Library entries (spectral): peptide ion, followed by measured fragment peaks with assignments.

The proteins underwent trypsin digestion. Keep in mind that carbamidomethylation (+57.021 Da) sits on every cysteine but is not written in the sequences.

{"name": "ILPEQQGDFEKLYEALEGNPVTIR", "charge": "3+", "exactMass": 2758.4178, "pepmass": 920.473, "data": [[227.098, 2.1], [268.158, 1.9], [288.205, 2.4, "y2"], [292.126, 1.6], [355.156, 2.6], [372.185, 1.7], [389.246, 2.8, "y3"], [534.283, 1.7], [538.255, 2.0], [548.787, 2.2], [581.324, 1.6, "b5"], [585.369, 14.8, "y5"], [586.775, 2.3], [587.774, 2.4], [598.343, 2.3], [604.286, 2.4], [655.259, 3.5], [699.417, 2.7, "y6"], [700.354, 3.1], [700.405, 3.2], [709.387, 3.0, "b6"], [719.404, 2.1], [732.826, 4.6], [756.433, 22.7, "y7"], [768.865, 2.6], [771.064, 1.7], [777.323, 2.4], [784.321, 3.8], [810.908, 1.7], [822.163, 3.4], [823.941, 1.9], [824.897, 5.1], [826.086, 1.9], [845.525, 3.4], [845.599, 1.7], [848.372, 2.3], [862.689, 2.2], [881.427, 6.9, "b8"], [884.554, 1.9], [885.482, 9.3, "y8"], [902.460, 2.0], [915.463, 1.8], [916.413, 2.2], [918.415, 2.2], [926.421, 2.5], [937.982, 7.4, "b16²⁺"], [989.511, 2.0], [994.528, 1.9], [998.557, 8.5, "y9"], [1005.009, 1.9], [1069.599, 7.1, "y10"], [1090.551, 3.7], [1219.108, 2.1], [1324.185, 2.1], [1535.674, 7.8], [1777.829, 11.1], [2003.996, 12.3, "b17"], [2051.026, 7.7, "y18"], [2176.076, 7.4], [2515.240, 11.1, "y22-H2O"], [2533.248, 92.5, "y22"], [2533.271, 5.1], [2742.439, 7.7], [2759.410, 100.0, "prec"]]}
Reliability: secure